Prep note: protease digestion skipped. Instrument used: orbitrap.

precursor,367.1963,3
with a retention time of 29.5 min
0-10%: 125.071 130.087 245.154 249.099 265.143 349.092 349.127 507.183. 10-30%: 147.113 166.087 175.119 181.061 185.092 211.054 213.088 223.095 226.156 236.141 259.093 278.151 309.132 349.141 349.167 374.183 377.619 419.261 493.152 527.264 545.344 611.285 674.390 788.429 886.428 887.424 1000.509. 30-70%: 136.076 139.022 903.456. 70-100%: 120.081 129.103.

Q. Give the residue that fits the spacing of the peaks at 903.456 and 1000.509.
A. Observed 97.053, residue mass 97.053, matched to proline (P).

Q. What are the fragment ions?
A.
545.344,y(4)
674.390,y(5) +E
788.429,y(6) +N
903.456,y(7) +D
1000.509,y(8) +P
886.428,y(7)-NH3

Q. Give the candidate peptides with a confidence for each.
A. VPDNEKERL
Certainty: 99%
Competing matches: -

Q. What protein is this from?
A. General transcription factor II-I repeat domain-containing protein 2A (GTF2IRD2, Q86UP8), residues 315 to 323; it is shared, with other genes numbering 1.

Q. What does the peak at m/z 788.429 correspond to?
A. m/z 788.429: y(6), the last 6 residues (NEKERL), charge 1+.

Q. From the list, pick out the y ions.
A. y4, y5, y6, y7 and y8.

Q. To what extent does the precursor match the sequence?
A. The expected m/z is 367.1963, making the error +0.1 ppm.